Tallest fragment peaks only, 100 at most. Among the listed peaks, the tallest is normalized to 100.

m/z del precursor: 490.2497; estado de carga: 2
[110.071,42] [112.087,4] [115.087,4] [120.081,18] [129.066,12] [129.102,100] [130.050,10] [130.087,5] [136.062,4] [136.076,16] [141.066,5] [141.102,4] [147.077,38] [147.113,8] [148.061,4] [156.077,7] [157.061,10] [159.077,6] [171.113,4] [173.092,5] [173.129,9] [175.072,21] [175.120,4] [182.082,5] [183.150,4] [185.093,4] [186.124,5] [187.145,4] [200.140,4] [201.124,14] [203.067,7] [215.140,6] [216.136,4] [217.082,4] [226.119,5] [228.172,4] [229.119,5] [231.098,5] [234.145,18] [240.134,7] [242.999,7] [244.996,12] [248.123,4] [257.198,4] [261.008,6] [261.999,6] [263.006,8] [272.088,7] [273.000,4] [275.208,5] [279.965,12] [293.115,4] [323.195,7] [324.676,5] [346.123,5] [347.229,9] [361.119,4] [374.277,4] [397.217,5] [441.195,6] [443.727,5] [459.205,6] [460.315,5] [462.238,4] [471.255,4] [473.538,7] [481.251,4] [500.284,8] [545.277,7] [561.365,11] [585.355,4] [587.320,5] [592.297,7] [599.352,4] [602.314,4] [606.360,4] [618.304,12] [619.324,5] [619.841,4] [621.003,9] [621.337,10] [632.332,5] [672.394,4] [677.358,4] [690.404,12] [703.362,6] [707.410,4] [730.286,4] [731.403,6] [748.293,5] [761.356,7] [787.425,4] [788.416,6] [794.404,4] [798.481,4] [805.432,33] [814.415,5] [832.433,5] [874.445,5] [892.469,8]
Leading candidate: SSDETLISK [0.99]
Modifications: none; Chemical formula: C40H70N10O18; Precursor error: -2.2 ppm; Intensity explained: 38%; From protein: 5'-nucleotidase domain-containing protein 1 (NT5DC1, Q5TFE4)
Ion assignments: y1 at 147.113, y2 at 234.145, y3 at 347.229, y4 at 460.315, y5 at 561.365, y6 at 690.404, y7 at 805.432, y8 at 892.469, b2 at 175.072, y1-18 at 129.102, y1-17 at 130.087, y2-18 at 216.136, y6-18 at 672.394, y7-18 at 787.425, y8-18 at 874.445, b2-18 at 157.061, b3-18 at 272.088, a2 at 147.077, prec-18^2 at 481.251, int DET at 346.123

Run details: The study's record names Escherichia coli and Homo sapiens. Sample details: strain: A549; material: cells. The spectra come from peptides that were not subjected to protease digestion. These are HCD spectra acquired on Orbitrap Exploris 480.